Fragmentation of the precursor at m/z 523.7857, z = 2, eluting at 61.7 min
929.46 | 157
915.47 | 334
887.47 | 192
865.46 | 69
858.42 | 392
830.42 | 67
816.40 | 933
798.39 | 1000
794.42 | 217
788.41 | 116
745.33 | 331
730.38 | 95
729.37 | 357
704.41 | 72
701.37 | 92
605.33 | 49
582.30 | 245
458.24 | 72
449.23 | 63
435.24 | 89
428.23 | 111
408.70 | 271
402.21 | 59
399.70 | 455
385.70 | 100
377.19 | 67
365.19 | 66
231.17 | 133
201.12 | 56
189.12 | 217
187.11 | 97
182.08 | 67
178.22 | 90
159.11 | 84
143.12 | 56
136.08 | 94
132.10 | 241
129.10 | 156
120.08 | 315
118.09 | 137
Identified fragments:
132.10 y1
231.17 y2
428.23 b4
582.30 b6
729.37 b7
365.19 b7 2+
816.40 b8
408.70 b8 2+
915.47 b9
458.24 b9 2+
798.39 b8-H2O
399.70 b8-H2O 2+
449.23 b9-H2O 2+
701.37 a7
788.41 a8
887.47 a9
159.11 int(SV-CO)
187.11 int(SV)
120.08 Imm-F
Sequence: RPSSPGFSVL
Estimated probability: 99%
Modifications: none | Formula: C47H75N13O14 | Monoisotopic mass: 1045.5556 Da | Precursor error: +1.1 ppm | Explained intensity: 66% | Backbone bonds with an ion: 5 of 9 | From protein: IgG receptor FcRn large subunit p51 (FCGRT, P55899) | Position in protein: 210-219 | Organism: Homo sapiens | Precursor neutral mass: 1045.557 Da

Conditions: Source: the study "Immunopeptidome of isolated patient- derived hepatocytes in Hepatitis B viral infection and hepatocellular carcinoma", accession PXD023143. Species: Homo sapiens. Sample details: extract: HLA-I bound peptides (immunoprecipitation). No digest: the peptides were measured without adding a protease. The measurements used Orbitrap Fusion Lumos as the mass spectrometer and HCD for fragmentation.